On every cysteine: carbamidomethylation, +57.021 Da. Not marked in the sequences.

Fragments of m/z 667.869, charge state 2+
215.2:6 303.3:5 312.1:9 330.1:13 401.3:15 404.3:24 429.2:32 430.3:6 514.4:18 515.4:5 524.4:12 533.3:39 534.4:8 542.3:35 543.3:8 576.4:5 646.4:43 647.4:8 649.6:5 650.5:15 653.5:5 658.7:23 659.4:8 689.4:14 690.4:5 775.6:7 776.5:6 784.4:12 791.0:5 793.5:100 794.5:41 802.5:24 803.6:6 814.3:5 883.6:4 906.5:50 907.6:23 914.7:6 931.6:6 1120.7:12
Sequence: LTDVIFLETQR
Estimated probability: 99%
PTMs: none
Calculated mass: 1333.7242 Da
Explained intensity: 89%
Bond coverage: 8 of 10
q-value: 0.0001
Neutral mass: 1333.723 Da
What each peak is:
215.2 6 b2
303.3 5 y2
312.1 9 b3-H2O
330.1 13 b3
401.3 15 a4
404.3 24 y3
429.2 32 b4
430.3 6 b4 13C
514.4 18 a5
515.4 5 none
524.4 12 b5-H2O
533.3 39 y4
534.4 8 y4 13C
542.3 35 b5
543.3 8 b5 13C
576.4 5 none
646.4 43 y5
647.4 8 y5 13C
649.6 5 none
650.5 15 none
653.5 5 none
658.7 23 precursor-H2O^2
659.4 8 none
689.4 14 b6
690.4 5 b6 13C
775.6 7 none
776.5 6 none
784.4 12 b7-H2O
791.0 5 none
793.5 100 y6
794.5 41 y6 13C
802.5 24 b7
803.6 6 b7 13C
814.3 5 none
883.6 4 none
906.5 50 y7
907.6 23 y7 13C
914.7 6 none
931.6 6 b8
1120.7 12 y9

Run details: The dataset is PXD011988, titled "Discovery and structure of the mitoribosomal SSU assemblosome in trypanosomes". Species of origin: Trypanosoma brucei brucei TREU927. The sample: strain: TREU927; material: affinity-purified mitoribosomal small subunit assembly intermediate. Protease for the digest: trypsin. Instrument of acquisition: LTQ Orbitrap Elite. Low-resolution MS/MS; allow 0.5 m/z on fragment masses.